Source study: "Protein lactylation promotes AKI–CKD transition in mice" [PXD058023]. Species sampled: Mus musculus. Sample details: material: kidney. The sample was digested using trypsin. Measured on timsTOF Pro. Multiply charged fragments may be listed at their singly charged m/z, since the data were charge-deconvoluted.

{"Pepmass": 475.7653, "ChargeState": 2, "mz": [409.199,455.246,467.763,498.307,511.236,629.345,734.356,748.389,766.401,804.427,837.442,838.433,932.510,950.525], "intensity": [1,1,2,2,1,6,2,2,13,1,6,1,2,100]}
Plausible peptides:
- LAHMK(+86.04)HK | 90%
Modified residues: hydroxyisobutyrylation on K5; Mass error: -0.7 ppm; Cleavages seen: 5 of 6; Protein match: Aquaporin-3 (Aqp3, Q8R2N1); Location: 283-289
Annotated peaks:
| m/z | ion |
|---|---|
| 498.307 | y3 |
| 629.345 | y4 |
| 766.401 | y5 |
| 804.427 | b6 |
| 837.442 | y6 |
| 950.525 | precursor |